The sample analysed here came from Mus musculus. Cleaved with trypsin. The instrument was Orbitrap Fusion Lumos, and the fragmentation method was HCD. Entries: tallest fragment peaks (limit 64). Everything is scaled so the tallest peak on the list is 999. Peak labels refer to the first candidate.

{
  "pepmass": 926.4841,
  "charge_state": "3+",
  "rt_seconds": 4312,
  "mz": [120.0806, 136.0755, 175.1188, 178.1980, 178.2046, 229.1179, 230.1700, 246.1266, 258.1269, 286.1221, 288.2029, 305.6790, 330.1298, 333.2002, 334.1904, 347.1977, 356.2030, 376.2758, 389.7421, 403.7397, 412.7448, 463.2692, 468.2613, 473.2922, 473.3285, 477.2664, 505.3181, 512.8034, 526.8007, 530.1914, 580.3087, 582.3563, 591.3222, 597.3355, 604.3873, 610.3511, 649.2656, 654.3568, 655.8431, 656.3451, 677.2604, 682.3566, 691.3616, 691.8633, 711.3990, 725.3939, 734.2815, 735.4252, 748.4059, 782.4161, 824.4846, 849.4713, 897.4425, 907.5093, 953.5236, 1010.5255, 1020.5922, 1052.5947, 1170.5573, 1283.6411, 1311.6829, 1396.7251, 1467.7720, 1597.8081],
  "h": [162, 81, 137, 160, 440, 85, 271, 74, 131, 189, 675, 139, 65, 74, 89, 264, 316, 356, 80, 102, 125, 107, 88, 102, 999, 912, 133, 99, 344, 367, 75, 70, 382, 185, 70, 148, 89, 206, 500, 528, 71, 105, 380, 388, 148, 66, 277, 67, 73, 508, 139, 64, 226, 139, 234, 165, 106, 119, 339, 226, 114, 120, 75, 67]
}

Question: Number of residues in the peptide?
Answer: 24 residues in total.

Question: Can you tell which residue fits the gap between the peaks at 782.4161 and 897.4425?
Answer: The gap equals 115.0264 and corresponds to aspartate (D), which has a residue mass of 115.0269.

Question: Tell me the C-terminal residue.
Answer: Arginine, written R.

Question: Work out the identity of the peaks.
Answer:
- y1, 175.1188
- y2, 288.2029
- y5, 597.3355
- y6, 654.3568
- y7, 725.3939
- y8, 782.4161
- y9, 897.4425
- y10, 1010.5255
- y11, 1170.5573
- y12, 1283.6411
- y13, 1396.7251
- y14, 1467.7720
- b3, 473.2922
- b4, 610.3511
- b4++, 305.6790
- b5, 711.3990
- b5++, 356.2030
- b6, 824.4846
- b6++, 412.7448
- b7, 953.5236
- b7++, 477.2664
- b8, 1052.5947
- b8++, 526.8007
- b9++, 591.3222
- b10++, 655.8431
- b11++, 691.3616
- y5-NH3, 580.3087
- b5-H2O++, 347.1977
- b6-H2O++, 403.7397
- b7-H2O++, 468.2613
- b11-H2O++, 682.3566
- a4, 582.3563
- EV internal, 229.1179
- EEA internal, 330.1298
- intact tag, 230.1700
- b10++ iso1, 656.3451
- b11++ iso1, 691.8633

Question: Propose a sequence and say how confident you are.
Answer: (tmt)-SVGHTLEVEEALLC(cam)LDGAGPPDLR, very strong